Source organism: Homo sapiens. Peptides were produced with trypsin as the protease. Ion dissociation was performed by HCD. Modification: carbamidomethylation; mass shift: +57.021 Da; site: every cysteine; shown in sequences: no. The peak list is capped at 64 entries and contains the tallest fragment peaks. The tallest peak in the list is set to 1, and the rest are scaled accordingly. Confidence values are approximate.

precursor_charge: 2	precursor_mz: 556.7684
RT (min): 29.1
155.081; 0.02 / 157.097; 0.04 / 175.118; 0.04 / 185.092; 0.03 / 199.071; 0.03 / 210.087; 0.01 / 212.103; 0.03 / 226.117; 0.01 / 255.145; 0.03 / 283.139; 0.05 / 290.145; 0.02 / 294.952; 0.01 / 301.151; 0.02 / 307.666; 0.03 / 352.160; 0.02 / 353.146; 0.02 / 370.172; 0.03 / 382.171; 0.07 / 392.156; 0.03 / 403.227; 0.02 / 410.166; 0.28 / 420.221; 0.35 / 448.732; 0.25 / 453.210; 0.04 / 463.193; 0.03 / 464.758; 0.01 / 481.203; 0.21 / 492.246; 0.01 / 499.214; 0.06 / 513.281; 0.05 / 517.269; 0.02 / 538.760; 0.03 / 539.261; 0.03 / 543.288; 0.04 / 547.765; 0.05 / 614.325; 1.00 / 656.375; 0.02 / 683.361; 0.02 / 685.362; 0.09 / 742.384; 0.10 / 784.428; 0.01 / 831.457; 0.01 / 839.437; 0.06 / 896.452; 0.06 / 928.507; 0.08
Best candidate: Q(+0.98)SGPGAPNLDR
Conf.: very high
Mods: deamidation on Q1 | Elemental formula: C45H73N15O18 | Theoretical neutral mass: 1111.5258 Da | Precursor error: -3.2 ppm | Share of listed intensity explained: 81% | Bond coverage: 10 of 10 | Observed mass: 1111.522 Da | Order not shown by the fragments: none
Assignments:
155.081; 0.02 [internal GP] / 157.097; 0.04 [unknown] / 175.118; 0.04 [y1] / 185.092; 0.03 [unknown] / 199.071; 0.03 [b2-H2O] / 210.087; 0.01 [unknown] / 212.103; 0.03 [internal PN] / 226.117; 0.01 [internal PGA] / 255.145; 0.03 [unknown] / 283.139; 0.05 [internal APN] / 290.145; 0.02 [y2] / 294.952; 0.01 [unknown] / 301.151; 0.02 [unknown] / 307.666; 0.03 [y5(2+)] / 352.160; 0.02 [unknown] / 353.146; 0.02 [b4-H2O] / 370.172; 0.03 [unknown] / 382.171; 0.07 [unknown] / 392.156; 0.03 [unknown] / 403.227; 0.02 [y3] / 410.166; 0.28 [b5-H2O] / 420.221; 0.35 [y8(2+)] / 448.732; 0.25 [y9(2+)] / 453.210; 0.04 [unknown] / 463.193; 0.03 [unknown] / 464.758; 0.01 [unknown] / 481.203; 0.21 [b6-H2O] / 492.246; 0.01 [y10(2+)] / 499.214; 0.06 [b6] / 513.281; 0.05 [unknown] / 517.269; 0.02 [y4] / 538.760; 0.03 [unknown] / 539.261; 0.03 [unknown] / 543.288; 0.04 [unknown] / 547.765; 0.05 [p-H2O(2+)] / 614.325; 1.00 [y5] / 656.375; 0.02 [unknown] / 683.361; 0.02 [unknown] / 685.362; 0.09 [y6] / 742.384; 0.10 [y7] / 784.428; 0.01 [unknown] / 831.457; 0.01 [unknown] / 839.437; 0.06 [y8] / 896.452; 0.06 [y9] / 928.507; 0.08 [unknown]